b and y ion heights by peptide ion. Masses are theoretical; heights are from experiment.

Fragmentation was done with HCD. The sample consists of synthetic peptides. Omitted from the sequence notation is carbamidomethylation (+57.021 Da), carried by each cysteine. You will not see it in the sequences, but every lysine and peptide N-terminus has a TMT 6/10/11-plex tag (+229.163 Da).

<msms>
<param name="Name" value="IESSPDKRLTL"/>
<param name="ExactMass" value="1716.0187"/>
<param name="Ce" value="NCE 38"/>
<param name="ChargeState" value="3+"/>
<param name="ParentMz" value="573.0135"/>
<mz>233.150 343.254 430.300 472.297 536.340 559.329 608.353 623.372 646.361 687.893 858.441</mz>
<height>4 7 100 9 2 7 4 7 9 7 24</height>
<assignment>"y2" "b1" "y5++" "b2" "y7++" "b3" "b7++" "y9++" "b4" "y10++" "b6"</assignment>
</msms>

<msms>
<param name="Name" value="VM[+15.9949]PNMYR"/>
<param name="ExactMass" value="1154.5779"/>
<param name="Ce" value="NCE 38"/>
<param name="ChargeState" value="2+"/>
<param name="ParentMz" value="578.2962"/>
<mz>175.119 329.239 338.182 469.223 476.274 583.266 680.318 687.370 818.410 827.354 981.474</mz>
<height>100 63 8 7 23 3 35 14 9 6 4</height>
<assignment>"y1" "b1" "y2" "y3" "b2" "y4" "y5" "b4" "b5" "y6" "b6"</assignment>
</msms>

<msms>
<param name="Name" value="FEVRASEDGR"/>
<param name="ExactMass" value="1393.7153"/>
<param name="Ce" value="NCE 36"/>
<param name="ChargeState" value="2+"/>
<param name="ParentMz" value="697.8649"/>
<mz>175.119 232.140 347.167 377.239 445.228 506.281 524.785 582.298 605.350 610.809 761.451 889.449 1048.562 1163.589 1220.611</mz>
<height>21 100 10 4 4 12 2 12 5 7 4 3 7 57 12</height>
<assignment>"y1" "y2" "y3" "b1" "y8++" "b2" "b7++" "b8++" "b3" "b9++" "b4" "y8" "b7" "b8" "b9"</assignment>
</msms>

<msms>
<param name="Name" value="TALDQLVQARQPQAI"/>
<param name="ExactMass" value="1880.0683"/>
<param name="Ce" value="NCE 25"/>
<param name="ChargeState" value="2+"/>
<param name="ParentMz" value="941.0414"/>
<mz>331.218 402.255 428.250 515.339 556.309 630.366 663.391 712.410 727.420 758.425 783.447 839.976 871.509 875.494 911.506 970.577 1010.574 1098.636 1123.658 1169.673 1251.717 1366.744 1453.832</mz>
<height>15 15 32 22 9 100 10 17 24 10 14 27 19 49 24 25 10 9 6 13 34 8 8</height>
<assignment>"b1" "b2" "y4" "b3" "y5" "b4" "b10++" "y6" "b11++" "b5" "y7" "b13++" "b6" "b14++" "y8" "b7" "y9" "b8" "y10" "b9" "y11" "y12" "b11"</assignment>
</msms>

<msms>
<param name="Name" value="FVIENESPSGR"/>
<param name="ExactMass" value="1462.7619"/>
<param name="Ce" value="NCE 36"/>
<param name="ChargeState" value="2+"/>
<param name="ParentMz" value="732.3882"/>
<mz>175.119 232.140 319.172 377.239 416.225 476.307 503.257 589.391 632.300 718.434 746.343 832.477 875.385 961.519 988.469 1048.551 1087.538 1232.636</mz>
<height>29 7 5 100 37 99 91 61 12 65 55 48 47 64 70 44 74 3</height>
<assignment>"y1" "y2" "y3" "b1" "y4" "b2" "y5" "b3" "y6" "b4" "y7" "b5" "y8" "b6" "y9" "b7" "y10" "b9"</assignment>
</msms>